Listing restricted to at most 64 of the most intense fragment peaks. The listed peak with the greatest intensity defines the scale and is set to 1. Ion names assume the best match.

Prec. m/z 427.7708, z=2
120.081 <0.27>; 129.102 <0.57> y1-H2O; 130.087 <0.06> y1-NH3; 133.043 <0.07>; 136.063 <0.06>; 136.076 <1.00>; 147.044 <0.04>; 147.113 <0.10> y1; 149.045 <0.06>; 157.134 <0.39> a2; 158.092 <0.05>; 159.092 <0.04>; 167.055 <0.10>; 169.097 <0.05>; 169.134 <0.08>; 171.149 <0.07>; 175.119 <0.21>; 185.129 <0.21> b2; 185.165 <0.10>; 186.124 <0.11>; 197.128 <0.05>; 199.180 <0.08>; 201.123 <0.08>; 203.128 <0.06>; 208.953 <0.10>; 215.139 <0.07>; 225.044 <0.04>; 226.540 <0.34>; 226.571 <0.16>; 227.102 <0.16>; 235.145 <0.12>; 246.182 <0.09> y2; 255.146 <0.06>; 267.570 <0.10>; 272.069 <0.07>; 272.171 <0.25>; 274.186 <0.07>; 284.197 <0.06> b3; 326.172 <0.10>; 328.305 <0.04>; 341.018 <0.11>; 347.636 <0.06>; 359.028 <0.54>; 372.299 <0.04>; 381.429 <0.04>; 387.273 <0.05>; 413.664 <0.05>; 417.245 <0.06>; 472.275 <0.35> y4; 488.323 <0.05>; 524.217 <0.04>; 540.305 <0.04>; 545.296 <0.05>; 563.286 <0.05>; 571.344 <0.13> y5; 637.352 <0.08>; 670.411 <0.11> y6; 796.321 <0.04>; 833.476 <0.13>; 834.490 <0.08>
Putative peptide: ALVVPEVK 98%
PTMs: none | Precursor mass error: -0.3 ppm | Bond coverage: 5 of 7 | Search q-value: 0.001 | Protein's organism: Fervidobacterium changbaicum | Neutral mass: 853.527 Da | Residues whose order the peaks leave open: A1-L2, P5-E6

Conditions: Source organism: Fervidobacterium changbaicum. Recorded for this sample: strain: CBS-1; genome: CP026721. enzyme=trypsin. What were the spectra measured on? Orbitrap Exploris 480.